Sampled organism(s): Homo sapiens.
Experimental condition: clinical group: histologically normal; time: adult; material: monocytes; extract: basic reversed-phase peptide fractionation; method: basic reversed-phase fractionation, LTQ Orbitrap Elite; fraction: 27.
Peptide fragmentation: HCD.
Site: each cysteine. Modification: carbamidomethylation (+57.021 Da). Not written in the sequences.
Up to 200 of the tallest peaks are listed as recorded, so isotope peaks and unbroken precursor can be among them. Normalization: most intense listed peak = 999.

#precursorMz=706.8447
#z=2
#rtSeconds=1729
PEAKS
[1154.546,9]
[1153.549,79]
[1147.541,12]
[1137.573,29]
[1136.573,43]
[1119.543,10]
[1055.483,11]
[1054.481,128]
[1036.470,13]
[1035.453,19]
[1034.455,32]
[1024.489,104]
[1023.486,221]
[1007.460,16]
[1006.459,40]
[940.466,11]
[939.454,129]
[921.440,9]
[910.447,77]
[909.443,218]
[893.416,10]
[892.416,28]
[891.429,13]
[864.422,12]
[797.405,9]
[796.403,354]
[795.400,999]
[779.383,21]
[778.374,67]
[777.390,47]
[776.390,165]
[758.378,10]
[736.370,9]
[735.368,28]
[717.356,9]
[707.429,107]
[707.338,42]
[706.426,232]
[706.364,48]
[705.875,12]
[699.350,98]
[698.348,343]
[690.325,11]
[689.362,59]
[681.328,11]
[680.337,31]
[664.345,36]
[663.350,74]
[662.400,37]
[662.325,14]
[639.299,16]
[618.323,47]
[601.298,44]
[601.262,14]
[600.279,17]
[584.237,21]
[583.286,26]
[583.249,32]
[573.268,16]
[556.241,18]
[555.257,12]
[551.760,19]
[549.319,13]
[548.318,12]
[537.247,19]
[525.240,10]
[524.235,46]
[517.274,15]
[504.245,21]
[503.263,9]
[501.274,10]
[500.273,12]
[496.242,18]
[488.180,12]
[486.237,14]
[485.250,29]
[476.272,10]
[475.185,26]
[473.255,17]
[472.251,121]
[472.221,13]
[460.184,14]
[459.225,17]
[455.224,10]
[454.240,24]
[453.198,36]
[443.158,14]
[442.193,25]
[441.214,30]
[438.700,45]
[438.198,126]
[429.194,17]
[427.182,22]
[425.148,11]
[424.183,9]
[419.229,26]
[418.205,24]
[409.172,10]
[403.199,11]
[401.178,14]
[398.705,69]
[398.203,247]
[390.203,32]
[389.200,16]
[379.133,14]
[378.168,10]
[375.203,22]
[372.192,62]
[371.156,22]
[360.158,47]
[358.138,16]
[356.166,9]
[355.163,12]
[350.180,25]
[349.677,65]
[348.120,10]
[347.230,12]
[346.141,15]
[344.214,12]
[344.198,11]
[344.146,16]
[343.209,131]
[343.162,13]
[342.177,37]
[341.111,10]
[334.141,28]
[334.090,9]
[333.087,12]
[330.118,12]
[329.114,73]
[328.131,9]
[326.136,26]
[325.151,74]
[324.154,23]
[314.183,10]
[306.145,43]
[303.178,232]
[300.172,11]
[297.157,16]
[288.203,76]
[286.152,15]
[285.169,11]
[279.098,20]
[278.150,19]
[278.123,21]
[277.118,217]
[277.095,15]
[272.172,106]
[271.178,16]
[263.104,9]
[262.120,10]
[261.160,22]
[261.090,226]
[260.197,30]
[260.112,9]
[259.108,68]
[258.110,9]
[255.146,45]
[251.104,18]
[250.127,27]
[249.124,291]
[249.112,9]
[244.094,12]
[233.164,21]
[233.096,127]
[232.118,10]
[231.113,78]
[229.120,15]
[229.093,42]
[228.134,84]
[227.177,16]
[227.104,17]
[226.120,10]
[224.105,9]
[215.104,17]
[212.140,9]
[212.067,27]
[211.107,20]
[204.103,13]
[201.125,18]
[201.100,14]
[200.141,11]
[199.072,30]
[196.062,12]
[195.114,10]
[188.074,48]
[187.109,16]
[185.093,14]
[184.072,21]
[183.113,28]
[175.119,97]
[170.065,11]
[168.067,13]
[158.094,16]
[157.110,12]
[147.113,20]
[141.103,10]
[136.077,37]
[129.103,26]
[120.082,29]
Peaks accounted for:
y1 175.119
y2 272.172
y3 343.209
y4 472.251
y5 601.298
y6 698.348
y6++ 349.677
y7 795.400
y7++ 398.203
y8 909.443
y8++ 455.224
y9 1023.486
y10 1136.573
b2 277.118
b3 390.203
b4 504.245
y1-H2O 157.110
y1-NH3 158.094
y2-NH3 255.146
y4-H2O 454.240
y5-H2O 583.286
y6-H2O 680.337
y7-NH3 778.374
y7-H2O++ 389.200
y8-H2O 891.429
y8-NH3 892.416
y9-NH3 1006.459
y10-NH3 1119.543
b2-H2O 259.108
b3-H2O 372.192
b4-H2O 486.237
b5-H2O 600.279
b5-NH3 601.262
a2 249.124
int PP 195.114
int LN-CO 200.141
int NN-CO 201.100
int PE 227.104
int LN 228.134
int NN 229.093
int FL-CO 233.164
int FL 261.160
int PPE-H2O 306.145
int PPE 324.154
int LNN 342.177
int FLN 375.203
int PEEA 427.182
int NPPE 438.198
int PPEE 453.198
int PPEEA 524.235
immonium F 120.082
a2 13C 250.127
b2-H2O 13C 260.112
b2 13C 278.123
y3 13C 344.214
y6++ 13C 350.180
y7++ 13C 398.705
y4 13C 473.255
int PPEEA 13C 525.240
y6 13C 699.350
y7-NH3 13C 779.383
y7 13C 796.403
y7 13C2 797.405
y8-NH3 13C 893.416
y8 13C 910.447
y9-NH3 13C 1007.460
y9 13C 1024.489
y10 13C 1137.573
Peptide: EFLNNPPEEAPR
Estimated confidence: 0.99
PTMs: none
Molecular formula: C62H93N17O21
Precursor mass error: +1.2 ppm
Explained intensity: 57%
Cleavages seen: 10 of 11
Protein: La-related protein 7 (LARP7, Q4G0J3)
Residues: 184-195
Precursor neutral mass: 1411.675 Da
Residues whose order the peaks leave open: E1-F2